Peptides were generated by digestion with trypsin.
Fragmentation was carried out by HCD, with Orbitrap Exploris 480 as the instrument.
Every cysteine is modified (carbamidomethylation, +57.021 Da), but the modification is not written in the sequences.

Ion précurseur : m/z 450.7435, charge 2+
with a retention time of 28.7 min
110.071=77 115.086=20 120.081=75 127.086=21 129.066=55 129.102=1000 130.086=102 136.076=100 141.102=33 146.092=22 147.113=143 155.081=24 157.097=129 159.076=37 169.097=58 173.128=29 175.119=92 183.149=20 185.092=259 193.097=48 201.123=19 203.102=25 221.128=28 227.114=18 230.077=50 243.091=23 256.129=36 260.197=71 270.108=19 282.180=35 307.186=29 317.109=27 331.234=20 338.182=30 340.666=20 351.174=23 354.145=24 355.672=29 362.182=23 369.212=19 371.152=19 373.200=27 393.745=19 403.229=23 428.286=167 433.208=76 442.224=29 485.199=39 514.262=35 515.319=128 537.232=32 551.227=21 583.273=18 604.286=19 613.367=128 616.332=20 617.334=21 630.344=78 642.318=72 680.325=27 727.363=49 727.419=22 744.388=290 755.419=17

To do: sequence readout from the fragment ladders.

The precursor, m/z 450.7435 with charge state 2+, has neutral mass 899.472 Da.

y-ion ladder, read starting at the C-terminus, from H2O plus a proton (19.018):
y1 147.113: +128.095 = K
y2 260.197: +113.084 = L/I
y3 331.234: +71.037 = A
y4 428.286: +97.052 = P
y5 515.319: +87.033 = S
y6 630.344: +115.025 = D
y7 744.388: +114.044 = N
Last y ion to MH+: 156.09 = a gap that fits R, or G + V (order open)

Combined: [gap 156.09]NDSPALK. These steps give only the mass of each gap. Any L could be I.

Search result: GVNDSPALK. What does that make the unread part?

156.09 Da is GV, whose residues add up to 156.090.
Total: 899.471 Da calculated, 899.472 Da from the precursor.

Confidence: almost certain
Identified fragments: 147.113: y1 | 260.197: y2 | 331.234: y3 | 428.286: y4 | 515.319: y5 | 630.344: y6 | 744.388: y7 | 157.097: b2 | 130.086: y1-NH3 | 727.363: y7-NH3 | 129.102: a2 | 442.224: p-NH3^2+ | 141.102: int. PA-CO | 169.097: int. PA | 185.092: int. SP | 230.077: int. ND | 256.129: int. SPA | 282.180: int. PAL | 317.109: int. NDS | 369.212: int. SPAL